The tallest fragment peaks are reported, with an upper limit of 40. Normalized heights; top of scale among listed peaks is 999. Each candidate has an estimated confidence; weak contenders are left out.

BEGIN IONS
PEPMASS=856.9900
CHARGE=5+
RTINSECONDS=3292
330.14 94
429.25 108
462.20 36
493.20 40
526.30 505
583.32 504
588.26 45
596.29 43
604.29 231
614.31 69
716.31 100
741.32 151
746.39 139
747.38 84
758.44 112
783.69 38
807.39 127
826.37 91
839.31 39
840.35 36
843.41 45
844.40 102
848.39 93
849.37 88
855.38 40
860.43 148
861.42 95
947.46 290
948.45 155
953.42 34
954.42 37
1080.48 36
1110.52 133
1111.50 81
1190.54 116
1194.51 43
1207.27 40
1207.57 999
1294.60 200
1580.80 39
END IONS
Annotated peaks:
429.25 → y4
526.30 → y5
583.32 → y6
746.39 → y7
860.43 → y8
947.46 → y9
1110.52 → y10
1207.57 → y11
604.29 → y11^2+
1294.60 → y12
953.42 → b26^3+
1190.54 → y11-NH3
588.26 → b6-NH3
716.31 → b7-NH3
844.40 → b8-NH3
954.42 → b18-NH3^2+
330.14 → internal-NQS
462.20 → internal-PYSN
493.20 → internal-QSYN
Sequence: QPHGGQQKPSYGSGYQSHQGQQQSYNQSPYSNYGPPQGK picked at isotope +1
P(correct): 65%
Could also be: other, 35%
Measured neutral mass: 4279.914 Da (M+1 peak)

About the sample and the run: The biological material was derived from Homo sapiens. Recorded for this sample: strain: OVISE; material: cultured cells; genotype: ARID1A mutant with tet-inducible wild-type ARID1A; treatment: doxycycline (ARID1A induction); dose: 1 µg/ml; time: 96 h; medium: RPMI 1640 with 10% fetal calf serum. Digestion: trypsin. The spectra were recorded with HCD fragmentation.